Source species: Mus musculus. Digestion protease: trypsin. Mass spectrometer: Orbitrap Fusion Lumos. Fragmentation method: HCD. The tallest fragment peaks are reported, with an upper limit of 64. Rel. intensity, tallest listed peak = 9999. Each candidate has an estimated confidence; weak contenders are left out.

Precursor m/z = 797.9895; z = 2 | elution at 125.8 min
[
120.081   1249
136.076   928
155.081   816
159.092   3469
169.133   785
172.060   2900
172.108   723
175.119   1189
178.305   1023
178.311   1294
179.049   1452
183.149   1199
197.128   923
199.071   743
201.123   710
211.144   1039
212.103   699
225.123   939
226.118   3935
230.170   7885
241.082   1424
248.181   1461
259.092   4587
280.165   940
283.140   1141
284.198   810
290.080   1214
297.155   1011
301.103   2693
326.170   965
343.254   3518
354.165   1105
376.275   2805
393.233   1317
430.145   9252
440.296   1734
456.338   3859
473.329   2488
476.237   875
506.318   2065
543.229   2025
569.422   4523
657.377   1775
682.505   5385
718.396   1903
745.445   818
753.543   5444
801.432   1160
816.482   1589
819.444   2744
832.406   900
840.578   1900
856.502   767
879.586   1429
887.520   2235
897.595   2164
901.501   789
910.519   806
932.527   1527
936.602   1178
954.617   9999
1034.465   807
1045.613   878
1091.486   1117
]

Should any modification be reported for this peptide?
Reportable modification: yes; a TMT 6/10/11-plex tag on the N-terminus.

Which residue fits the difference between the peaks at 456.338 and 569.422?
Gap 113.084: leucine or isoleucine (L/I), residue mass 113.084.

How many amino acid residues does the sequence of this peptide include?
14 amino acid residues.

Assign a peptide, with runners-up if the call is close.
[+229.1629]-LIILASGGPQALVN
Confidence in the match: almost certain, 99%

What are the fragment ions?
212.103 is internal GGP, 230.170 is whole tag, 283.140 is internal GPQ, 284.198 is internal ALV, 297.155 is internal PQA, 343.254 is b1, 456.338 is b2, 569.422 is b3, 682.505 is b4, 753.543 is b5, 840.578 is b6, 879.586 is b7-18, 897.595 is b7, 936.602 is b8-18, 954.617 is b8

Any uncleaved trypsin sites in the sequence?
No.

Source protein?
Catenin beta-1 (Ctnnb1, Q02248), residues 313 to 326.